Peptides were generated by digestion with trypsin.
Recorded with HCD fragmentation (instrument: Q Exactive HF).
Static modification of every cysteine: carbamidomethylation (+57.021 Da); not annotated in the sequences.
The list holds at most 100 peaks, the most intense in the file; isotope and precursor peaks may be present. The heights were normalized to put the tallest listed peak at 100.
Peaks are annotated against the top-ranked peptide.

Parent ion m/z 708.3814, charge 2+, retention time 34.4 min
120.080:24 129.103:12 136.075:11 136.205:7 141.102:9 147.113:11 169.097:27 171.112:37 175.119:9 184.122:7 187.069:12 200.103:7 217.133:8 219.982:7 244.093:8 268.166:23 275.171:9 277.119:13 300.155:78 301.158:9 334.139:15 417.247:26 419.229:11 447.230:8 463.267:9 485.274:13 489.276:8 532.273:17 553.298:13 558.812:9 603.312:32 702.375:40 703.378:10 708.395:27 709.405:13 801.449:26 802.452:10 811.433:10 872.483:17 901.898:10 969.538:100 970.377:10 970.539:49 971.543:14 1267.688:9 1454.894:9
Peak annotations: y1 at 147.113; y2 at 275.171; y4 at 417.247; y5 at 532.273; y6 at 603.312; y7 at 702.375; y8 at 801.449; y9 at 872.483; y10 at 969.538; y10^2+ at 485.274; y11^2+ at 558.812; b2 at 171.112; b3 at 300.155; b4 at 447.230; y1-H2O at 129.103; a4 at 419.229; int PA-CO at 141.102; int PA at 169.097; int AQ at 200.103; int PAV at 268.166; int EF at 277.119; int GEF at 334.139; int PAVVAD at 553.298; imm F at 120.080; b3 isotope at 301.158; y7 isotope at 703.378; y8 isotope at 802.452; y10 isotope at 970.539; y10 2nd isotope at 971.543
First choice: LGEFPAVVADAAQK
How sure: confident, 99%
Could also be: none in contention
Chemical formula: C64H102N16O20; Intensity explained: 79%; Bonds covered: 11 of 13; Precursor neutral mass: 1414.748 Da